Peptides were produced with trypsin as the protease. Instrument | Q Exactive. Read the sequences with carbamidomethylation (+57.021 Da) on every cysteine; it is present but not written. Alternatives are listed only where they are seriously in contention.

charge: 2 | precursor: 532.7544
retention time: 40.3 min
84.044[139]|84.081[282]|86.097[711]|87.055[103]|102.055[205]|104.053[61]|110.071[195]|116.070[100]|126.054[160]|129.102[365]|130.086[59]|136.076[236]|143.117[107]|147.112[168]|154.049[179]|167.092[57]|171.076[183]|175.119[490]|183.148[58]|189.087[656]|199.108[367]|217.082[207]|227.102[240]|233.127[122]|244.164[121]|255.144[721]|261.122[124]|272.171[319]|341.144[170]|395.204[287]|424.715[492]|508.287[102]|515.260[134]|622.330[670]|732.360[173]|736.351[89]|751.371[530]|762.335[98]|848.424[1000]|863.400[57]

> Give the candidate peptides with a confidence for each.
SEPENLGYR (99%)

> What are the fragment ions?
Imm-E-H2O: 84.044
Imm-L/I: 86.097
Imm-N: 87.055
Imm-E: 102.055
Imm-Y: 136.076
y1: 175.119
a2: 189.087
internal-EP-CO: 199.108
b2: 217.082
internal-EP: 227.102
internal-PEN: 341.144
y3: 395.204
y7 2+: 424.715
y4: 508.287
y5: 622.330
y6: 751.371
y7: 848.424

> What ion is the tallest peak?
The signal at m/z 848.424 corresponds to y7, namely the last 7 residues (PENLGYR), charge 1+.